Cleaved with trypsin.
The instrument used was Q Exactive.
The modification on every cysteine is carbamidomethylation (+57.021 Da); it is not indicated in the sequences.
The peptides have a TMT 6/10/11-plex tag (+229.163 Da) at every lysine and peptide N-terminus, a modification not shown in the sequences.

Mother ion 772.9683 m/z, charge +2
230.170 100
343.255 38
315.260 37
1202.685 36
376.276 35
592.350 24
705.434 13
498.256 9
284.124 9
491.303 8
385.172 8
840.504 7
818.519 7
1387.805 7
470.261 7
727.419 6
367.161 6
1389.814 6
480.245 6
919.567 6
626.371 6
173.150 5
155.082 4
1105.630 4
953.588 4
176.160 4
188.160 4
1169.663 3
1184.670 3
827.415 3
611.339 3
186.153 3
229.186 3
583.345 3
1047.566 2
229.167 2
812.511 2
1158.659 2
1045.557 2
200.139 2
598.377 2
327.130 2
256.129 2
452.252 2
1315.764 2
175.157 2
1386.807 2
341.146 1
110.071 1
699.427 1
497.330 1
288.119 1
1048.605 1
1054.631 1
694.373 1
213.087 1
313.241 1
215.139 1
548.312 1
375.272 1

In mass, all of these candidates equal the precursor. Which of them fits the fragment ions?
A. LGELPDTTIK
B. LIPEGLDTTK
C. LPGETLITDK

Best fit: C
Number of matched b and y ions: 4 for A, 4 for B and 17 for C.

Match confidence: near certain, 99%
What each peak is: intact tag = 230.170, b1 = 343.255, a1 = 315.260, y9 = 1202.685, y1 = 376.276, y3 = 592.350, y4 = 705.434, int. PGETL = 498.256, int. PGE = 284.124, y2 = 491.303, int. PGET = 385.172, b6 = 840.504, y5 = 818.519, b5 = 727.419, y6 = 919.567, b4 = 626.371, int. PG = 155.082, y8 = 1105.630, b7 = 953.588, b9 = 1169.663, y9-H2O = 1184.670, int. PGETLI = 611.339, a6 = 812.511, a4 = 598.377, a5 = 699.427, b3 = 497.330, int. GET = 288.119, y7 = 1048.605, b8 = 1054.631, int. TL = 215.139